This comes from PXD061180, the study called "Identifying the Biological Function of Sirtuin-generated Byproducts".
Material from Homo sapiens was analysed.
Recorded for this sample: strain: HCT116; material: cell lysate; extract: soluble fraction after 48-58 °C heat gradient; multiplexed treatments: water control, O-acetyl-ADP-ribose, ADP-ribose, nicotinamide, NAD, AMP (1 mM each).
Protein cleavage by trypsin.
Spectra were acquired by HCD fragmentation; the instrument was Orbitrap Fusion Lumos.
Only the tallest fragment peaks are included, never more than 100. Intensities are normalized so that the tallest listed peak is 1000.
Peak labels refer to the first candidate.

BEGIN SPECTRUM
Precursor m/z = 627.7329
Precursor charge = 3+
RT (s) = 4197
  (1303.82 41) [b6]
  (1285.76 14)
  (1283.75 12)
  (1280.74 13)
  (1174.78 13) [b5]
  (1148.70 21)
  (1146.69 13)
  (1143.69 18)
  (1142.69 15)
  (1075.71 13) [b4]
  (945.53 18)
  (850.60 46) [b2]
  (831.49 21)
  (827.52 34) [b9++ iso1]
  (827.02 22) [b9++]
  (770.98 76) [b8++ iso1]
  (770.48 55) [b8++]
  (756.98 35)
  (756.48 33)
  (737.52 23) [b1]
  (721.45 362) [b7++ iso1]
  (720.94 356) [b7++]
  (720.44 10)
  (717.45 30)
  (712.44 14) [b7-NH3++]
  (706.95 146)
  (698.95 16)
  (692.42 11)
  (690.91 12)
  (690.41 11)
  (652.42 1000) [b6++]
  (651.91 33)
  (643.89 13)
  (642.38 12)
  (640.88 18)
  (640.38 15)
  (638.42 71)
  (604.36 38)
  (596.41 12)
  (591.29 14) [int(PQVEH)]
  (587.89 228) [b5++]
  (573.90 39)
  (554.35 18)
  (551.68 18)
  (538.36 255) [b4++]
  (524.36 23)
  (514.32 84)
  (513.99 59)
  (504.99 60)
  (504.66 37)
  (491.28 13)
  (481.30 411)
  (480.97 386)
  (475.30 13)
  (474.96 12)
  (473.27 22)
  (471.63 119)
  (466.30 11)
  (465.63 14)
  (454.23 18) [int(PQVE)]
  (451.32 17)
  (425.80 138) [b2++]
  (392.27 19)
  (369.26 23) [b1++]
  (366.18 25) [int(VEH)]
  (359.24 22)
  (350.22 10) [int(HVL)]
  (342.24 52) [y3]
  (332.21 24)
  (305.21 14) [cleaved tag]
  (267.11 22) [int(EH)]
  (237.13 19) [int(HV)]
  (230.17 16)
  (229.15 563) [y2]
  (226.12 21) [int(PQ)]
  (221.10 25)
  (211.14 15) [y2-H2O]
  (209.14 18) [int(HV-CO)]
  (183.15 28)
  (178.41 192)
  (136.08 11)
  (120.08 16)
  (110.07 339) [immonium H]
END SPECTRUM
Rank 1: [+304.2071]-K[+304.2071]LPQVEHVLPL
Chance of being right: 99%
Mods: a TMTpro tag on the N-terminus and a TMTpro tag on K1
Formula: C76[13C]14H151N17[15N]4O21
Bonds covered: 8 of 10
Protein's organism: Homo sapiens
Peptide ends: one end was not made by the enzyme
Order not shown by the fragments: P3-Q4, P10-L11